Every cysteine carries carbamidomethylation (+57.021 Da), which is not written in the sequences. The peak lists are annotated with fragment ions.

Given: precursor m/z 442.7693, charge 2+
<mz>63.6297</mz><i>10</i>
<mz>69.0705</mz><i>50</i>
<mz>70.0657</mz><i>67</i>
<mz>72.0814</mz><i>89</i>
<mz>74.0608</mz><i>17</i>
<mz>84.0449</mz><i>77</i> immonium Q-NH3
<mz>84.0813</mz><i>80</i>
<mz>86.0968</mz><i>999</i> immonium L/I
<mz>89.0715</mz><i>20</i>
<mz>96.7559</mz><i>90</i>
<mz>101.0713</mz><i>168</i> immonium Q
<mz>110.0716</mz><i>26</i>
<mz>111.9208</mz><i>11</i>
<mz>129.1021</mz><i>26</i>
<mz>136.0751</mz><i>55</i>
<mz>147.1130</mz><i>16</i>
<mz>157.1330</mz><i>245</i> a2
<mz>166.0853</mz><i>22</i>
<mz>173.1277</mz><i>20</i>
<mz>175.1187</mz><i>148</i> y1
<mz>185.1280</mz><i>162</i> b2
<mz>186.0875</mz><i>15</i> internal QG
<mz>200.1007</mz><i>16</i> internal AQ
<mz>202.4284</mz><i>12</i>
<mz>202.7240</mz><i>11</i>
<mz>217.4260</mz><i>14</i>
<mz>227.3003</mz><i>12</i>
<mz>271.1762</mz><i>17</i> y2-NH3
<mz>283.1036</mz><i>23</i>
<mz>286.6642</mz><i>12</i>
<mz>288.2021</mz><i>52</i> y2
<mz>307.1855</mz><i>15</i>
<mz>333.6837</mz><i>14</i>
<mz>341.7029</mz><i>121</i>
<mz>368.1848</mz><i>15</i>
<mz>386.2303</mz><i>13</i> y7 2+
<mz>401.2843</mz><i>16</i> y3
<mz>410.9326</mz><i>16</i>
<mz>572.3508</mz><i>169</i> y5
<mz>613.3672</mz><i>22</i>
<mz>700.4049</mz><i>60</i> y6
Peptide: IAQGNLLR 99%
Modifications: none
Elemental formula: C38H69N13O11
Theoretical neutral mass: 883.5240 Da
Precursor mass error: +0.1 ppm
Share of listed intensity explained: 71%
Backbone bonds with an ion: 6 of 7
Source protein: Dipeptidase (TRIADDRAFT_63860, B3RVF6)
Location: 345-352
Measured neutral mass: 883.524 Da
Order taken from the database: G4-N5

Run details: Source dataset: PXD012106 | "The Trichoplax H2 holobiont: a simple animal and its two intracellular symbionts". Sample species: Trichoplax sp. H2. Recorded for this sample: material: whole animals. The proteins were cleaved with trypsin. Peptides were fragmented with HCD and the spectra were recorded on Q Exactive.